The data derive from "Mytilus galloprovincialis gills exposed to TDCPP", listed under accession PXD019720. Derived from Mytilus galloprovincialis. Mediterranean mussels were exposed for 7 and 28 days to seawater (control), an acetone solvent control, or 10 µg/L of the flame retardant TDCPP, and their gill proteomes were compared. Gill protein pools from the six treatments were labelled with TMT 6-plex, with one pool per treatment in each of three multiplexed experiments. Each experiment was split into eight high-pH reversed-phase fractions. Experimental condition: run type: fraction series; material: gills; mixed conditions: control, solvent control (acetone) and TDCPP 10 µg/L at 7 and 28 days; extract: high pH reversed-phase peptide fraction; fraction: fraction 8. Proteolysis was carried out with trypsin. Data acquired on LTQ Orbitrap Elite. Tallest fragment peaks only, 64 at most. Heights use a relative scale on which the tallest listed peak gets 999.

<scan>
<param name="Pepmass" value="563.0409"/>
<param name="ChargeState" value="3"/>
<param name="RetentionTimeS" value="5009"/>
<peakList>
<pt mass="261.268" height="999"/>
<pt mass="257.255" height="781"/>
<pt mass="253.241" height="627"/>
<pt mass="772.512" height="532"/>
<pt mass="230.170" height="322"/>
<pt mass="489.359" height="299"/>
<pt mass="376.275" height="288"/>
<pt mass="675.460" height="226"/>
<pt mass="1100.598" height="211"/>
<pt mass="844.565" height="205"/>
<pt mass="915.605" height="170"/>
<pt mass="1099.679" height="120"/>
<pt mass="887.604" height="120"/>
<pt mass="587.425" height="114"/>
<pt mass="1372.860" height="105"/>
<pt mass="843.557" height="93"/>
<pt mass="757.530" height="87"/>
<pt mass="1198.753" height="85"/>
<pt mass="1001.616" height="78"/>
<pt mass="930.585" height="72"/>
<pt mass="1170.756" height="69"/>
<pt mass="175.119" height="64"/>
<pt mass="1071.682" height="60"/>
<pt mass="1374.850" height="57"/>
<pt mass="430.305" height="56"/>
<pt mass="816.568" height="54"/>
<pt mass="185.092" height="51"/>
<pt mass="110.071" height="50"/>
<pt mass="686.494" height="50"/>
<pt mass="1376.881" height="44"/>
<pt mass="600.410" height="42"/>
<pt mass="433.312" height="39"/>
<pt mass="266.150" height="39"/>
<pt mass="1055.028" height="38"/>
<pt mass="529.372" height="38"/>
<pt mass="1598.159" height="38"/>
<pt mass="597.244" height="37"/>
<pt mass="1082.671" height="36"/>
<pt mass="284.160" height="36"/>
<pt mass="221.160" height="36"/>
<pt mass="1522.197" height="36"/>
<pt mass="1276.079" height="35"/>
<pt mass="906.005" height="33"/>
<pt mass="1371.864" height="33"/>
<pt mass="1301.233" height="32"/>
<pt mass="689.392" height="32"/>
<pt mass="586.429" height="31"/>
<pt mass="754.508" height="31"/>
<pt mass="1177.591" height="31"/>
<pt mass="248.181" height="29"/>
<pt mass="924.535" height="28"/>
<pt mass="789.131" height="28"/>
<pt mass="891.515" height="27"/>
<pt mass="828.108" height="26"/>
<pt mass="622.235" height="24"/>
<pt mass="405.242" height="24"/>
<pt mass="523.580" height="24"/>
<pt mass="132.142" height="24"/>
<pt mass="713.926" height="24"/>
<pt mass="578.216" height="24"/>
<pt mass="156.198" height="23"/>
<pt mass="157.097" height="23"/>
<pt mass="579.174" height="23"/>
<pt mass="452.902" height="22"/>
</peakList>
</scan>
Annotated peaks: 772.512 is y5 | 230.170 is tag ion | 489.359 is y2 | 376.275 is y1 | 675.460 is y4 | 844.565 is b4 | 915.605 is b5 | 1099.679 is b7 | 887.604 is a5 | 587.425 is b1 | 843.557 is y6 | 757.530 is b3 | 1198.753 is b8 | 1001.616 is y8 | 930.585 is y7 | 1170.756 is a8 | 816.568 is a4 | 686.494 is b2 | 266.150 is internal PSV-18 | 1082.671 is b7-17 | 284.160 is internal PSV | 754.508 is y5-18
Proposed peptides:
  [TMT6plex]-K[TMT6plex]VASAPSVIK[TMT6plex] 0.99
Modifications: a TMT 6/10/11-plex tag on the N-terminus, a TMT 6/10/11-plex tag on K1 and a TMT 6/10/11-plex tag on K10; Molecular formula: C69[13C]12H142N15[15N]3O19; Explained intensity: 44%; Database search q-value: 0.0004; Protein: 60S ribosomal protein L7a (MGAL_10B087486, A0A8B6FKT0)